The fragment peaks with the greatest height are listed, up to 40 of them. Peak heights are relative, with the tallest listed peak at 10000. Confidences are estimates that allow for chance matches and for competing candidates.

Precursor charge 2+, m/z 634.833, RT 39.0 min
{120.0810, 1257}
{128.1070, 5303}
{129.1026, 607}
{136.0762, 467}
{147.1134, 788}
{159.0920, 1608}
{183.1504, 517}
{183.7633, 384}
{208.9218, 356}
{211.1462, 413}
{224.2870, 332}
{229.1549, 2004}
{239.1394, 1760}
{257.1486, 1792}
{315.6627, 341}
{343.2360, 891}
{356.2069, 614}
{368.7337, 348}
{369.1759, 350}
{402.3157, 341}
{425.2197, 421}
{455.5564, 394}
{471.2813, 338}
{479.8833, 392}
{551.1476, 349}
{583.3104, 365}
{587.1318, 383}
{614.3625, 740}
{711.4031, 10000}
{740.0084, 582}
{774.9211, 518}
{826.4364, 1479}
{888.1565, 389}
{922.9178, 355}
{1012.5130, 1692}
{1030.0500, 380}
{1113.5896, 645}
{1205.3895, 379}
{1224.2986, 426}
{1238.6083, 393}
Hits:
1. [Acetyl]-ITWDPPSSPVK: 90%
Mods: acetylation on the N-terminus | Molecular formula: C59H89N13O18 | Monoisotopic mass: 1267.6449 Da | Intensity explained: 73% | Bonds covered: 6 of 10 | Protein match: Collagen alpha-1(XIV) chain (COL14A1, Q05707) | Position in protein: 847-857 | Precursor neutral mass: 1267.651 Da | Residues whose order the peaks leave open: I1-T2, P6-S8, P9-V10
Identified fragments:
{120.0810, 1257} = ?
{128.1070, 5303} = a1
{129.1026, 607} = y1-H2O
{136.0762, 467} = ?
{147.1134, 788} = y1
{159.0920, 1608} = immonium W
{183.1504, 517} = ?
{183.7633, 384} = ?
{208.9218, 356} = ?
{211.1462, 413} = ?
{224.2870, 332} = ?
{229.1549, 2004} = a2
{239.1394, 1760} = b2-H2O
{257.1486, 1792} = b2
{315.6627, 341} = ?
{343.2360, 891} = y3
{356.2069, 614} = y7^2
{368.7337, 348} = ?
{369.1759, 350} = int PPSS
{402.3157, 341} = ?
{425.2197, 421} = b3-H2O
{455.5564, 394} = ?
{471.2813, 338} = ?
{479.8833, 392} = ?
{551.1476, 349} = ?
{583.3104, 365} = ?
{587.1318, 383} = ?
{614.3625, 740} = y6
{711.4031, 10000} = y7
{740.0084, 582} = ?
{774.9211, 518} = ?
{826.4364, 1479} = y8
{888.1565, 389} = ?
{922.9178, 355} = ?
{1012.5130, 1692} = y9
{1030.0500, 380} = ?
{1113.5896, 645} = ?
{1205.3895, 379} = ?
{1224.2986, 426} = ?
{1238.6083, 393} = ?

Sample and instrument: The sample was obtained from Homo sapiens. The peptides result from digestion with trypsin. Fragment ions were generated by HCD.